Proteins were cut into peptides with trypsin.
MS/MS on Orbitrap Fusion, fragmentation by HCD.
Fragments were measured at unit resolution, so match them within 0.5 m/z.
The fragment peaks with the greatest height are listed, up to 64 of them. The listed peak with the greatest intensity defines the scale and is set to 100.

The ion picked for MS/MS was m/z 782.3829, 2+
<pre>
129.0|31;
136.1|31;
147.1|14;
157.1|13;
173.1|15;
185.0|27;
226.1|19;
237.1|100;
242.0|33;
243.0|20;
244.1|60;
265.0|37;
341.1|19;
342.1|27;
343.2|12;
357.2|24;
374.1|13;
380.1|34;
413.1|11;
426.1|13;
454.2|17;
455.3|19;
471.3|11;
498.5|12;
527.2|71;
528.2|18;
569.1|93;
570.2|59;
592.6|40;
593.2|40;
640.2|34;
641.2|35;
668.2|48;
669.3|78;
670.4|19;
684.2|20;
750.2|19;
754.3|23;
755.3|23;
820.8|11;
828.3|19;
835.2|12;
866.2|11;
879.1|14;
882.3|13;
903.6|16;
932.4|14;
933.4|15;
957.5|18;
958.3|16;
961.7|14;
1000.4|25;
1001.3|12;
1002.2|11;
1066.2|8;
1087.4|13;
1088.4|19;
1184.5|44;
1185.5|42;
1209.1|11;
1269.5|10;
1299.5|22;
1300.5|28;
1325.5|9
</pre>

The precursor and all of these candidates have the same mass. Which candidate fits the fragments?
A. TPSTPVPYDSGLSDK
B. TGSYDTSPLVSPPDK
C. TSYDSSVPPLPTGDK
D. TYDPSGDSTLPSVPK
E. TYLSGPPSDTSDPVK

D: TYDPSGDSTLPSVPK.

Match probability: 99%
Annotated peaks: y1 147.1, y2 244.1, y3 343.2, y5 527.2, y6 640.2, y8 828.3, y10 1000.4, y11 1087.4, y12 1184.5, y12^2 592.6, y13 1299.5, b2 265.0, b3 380.1, y1-H2O 129.0, y2-H2O 226.1, y4-NH3 413.1, a2 237.1, immonium Y 136.1, y5 M+1 528.2, y10 M+1 1001.3